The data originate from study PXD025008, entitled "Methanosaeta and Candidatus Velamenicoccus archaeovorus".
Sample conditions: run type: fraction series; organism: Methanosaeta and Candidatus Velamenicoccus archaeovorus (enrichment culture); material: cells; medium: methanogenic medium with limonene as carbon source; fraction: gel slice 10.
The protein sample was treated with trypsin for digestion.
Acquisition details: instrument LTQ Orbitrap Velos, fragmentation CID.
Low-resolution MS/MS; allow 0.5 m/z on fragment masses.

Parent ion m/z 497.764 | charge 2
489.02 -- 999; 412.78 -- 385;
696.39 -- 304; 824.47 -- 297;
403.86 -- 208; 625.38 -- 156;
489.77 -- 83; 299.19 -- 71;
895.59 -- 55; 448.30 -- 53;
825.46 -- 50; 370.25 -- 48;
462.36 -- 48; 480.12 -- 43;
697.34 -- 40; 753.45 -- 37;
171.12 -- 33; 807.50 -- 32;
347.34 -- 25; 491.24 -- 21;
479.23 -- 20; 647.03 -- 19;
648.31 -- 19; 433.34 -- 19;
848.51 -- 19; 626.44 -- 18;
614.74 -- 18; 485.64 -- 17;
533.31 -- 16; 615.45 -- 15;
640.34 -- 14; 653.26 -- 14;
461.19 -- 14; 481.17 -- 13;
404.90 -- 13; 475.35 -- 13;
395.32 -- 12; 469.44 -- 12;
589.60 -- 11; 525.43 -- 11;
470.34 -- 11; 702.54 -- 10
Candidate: VAQAYDSIK, probability 99%
Modified residues: none
Calculated monoisotopic mass: 993.5131 Da
Explained intensity: 87%
Measured neutral mass: 993.513 Da
Order taken from the database: S7-I8
Explained peaks:
171.12,b2
299.19,b3
347.34,y3
370.25,b4
403.86,y7-H2O++
412.78,y7++
448.30,y8++
462.36,y4
489.02,parent-H2O++
533.31,b5
625.38,y5
626.44,y5 13C
648.31,b6
696.39,y6
697.34,y6 13C
807.50,y7-NH3
824.47,y7
825.46,y7 13C
848.51,b8
895.59,y8